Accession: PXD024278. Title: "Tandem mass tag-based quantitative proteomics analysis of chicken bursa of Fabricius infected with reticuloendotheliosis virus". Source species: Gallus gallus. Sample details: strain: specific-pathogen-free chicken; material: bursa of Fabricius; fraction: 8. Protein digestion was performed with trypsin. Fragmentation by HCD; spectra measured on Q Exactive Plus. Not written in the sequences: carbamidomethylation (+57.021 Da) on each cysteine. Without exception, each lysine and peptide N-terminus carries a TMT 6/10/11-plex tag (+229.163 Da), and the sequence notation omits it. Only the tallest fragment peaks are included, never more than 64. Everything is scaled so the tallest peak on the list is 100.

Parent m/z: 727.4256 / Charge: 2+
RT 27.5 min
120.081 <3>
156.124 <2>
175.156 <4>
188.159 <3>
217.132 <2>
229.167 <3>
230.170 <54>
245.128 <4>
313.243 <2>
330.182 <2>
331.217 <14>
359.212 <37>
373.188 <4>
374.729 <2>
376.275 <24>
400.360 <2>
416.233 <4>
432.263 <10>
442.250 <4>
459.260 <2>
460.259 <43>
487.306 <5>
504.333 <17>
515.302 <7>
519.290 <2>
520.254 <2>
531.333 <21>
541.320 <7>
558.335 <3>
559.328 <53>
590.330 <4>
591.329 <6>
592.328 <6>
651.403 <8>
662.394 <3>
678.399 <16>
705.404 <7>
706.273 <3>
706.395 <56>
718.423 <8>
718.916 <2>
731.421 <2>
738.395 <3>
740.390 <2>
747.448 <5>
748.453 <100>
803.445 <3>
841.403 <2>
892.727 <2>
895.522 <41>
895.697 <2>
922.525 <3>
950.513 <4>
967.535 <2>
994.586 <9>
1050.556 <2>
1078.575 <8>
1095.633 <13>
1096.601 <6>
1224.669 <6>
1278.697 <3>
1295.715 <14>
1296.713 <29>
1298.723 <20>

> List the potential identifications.
  ETVFPFQK (prob. 99%)

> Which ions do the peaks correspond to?
ion	m/z
immonium F	120.081
FP-CO internal	217.132
intact tag	230.170
FP internal	245.128
a1	331.217
b1	359.212
PFQ internal	373.188
y4 2+	374.729
y1	376.275
a2	432.263
b2-H2O	442.250
b2	460.259
y2-NH3	487.306
y2	504.333
FPFQ internal	520.254
a3	531.333
b3-H2O	541.320
b3	559.328
y3	651.403
a4	678.399
b4	706.395
precursor-H2O 2+	718.423
precursor-NH3 2+	718.916
y4-NH3	731.421
y4	748.453
b5	803.445
y5	895.522
a6	922.525
b6	950.513
y6	994.586
b7	1078.575
y7	1095.633

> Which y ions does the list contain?
y1, y2, y3, y4, y5, y6 and y7.